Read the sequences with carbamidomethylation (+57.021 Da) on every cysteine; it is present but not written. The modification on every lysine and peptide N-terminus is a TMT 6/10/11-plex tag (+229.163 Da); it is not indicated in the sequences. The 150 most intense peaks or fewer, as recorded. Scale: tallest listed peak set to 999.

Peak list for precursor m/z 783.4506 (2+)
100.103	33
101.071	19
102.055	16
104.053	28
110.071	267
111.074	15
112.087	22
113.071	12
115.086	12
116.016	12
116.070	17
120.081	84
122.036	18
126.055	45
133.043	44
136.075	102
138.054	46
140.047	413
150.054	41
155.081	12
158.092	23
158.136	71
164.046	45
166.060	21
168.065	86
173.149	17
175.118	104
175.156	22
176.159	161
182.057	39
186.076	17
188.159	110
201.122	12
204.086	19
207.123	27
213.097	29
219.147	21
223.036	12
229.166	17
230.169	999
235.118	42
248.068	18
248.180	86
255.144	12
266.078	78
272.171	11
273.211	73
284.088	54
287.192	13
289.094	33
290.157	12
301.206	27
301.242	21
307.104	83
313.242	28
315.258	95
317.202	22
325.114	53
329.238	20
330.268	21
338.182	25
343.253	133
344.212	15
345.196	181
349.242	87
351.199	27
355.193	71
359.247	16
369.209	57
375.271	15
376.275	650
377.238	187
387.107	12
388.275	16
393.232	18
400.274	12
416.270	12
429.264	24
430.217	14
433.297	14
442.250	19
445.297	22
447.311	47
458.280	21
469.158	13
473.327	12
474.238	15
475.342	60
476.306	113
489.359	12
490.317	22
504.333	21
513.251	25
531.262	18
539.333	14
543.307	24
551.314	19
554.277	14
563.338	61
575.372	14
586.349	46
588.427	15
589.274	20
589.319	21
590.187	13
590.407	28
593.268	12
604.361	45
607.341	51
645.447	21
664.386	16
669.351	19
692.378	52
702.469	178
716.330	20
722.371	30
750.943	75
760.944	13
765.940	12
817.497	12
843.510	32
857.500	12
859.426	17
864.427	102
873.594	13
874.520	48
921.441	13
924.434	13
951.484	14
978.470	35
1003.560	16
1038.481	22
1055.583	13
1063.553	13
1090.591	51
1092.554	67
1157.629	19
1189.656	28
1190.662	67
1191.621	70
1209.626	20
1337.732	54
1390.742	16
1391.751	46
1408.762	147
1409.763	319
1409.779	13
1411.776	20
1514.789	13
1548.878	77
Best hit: FVSEGDGGLVK
Chance of being right: 99%
Other candidates: none found
Chemical formula: C65[13C]8H118N14[15N]2O21 | Measured neutral mass: 1564.887 Da | Stretches of unproven order: none
Fragment assignments: 230.17 = whole tag, 376.28 = y_1, 377.24 = b_1, 702.47 = y_5, 476.31 = b_2, 864.43 = b_6, 349.24 = a_1, 120.08 = immonium F, 563.34 = b_3, 475.34 = y_2, 692.38 = b_4, 1090.59 = y_9, 874.52 = y_7, 978.47 = b_8, 1189.66 = y_10, 645.45 = y_4, 359.25 = y_1-NH3, 1003.56 = y_8, 664.39 = a_4, 102.06 = immonium E, 588.43 = y_3, 921.44 = b_7, 817.50 = y_6

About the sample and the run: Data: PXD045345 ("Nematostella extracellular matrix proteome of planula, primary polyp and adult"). Organism of origin: Nematostella vectensis. Conditions of this sample: material: decellularized mesoglea (extracellular matrix). Proteins were cut into peptides with trypsin. The measurements were made on Q Exactive.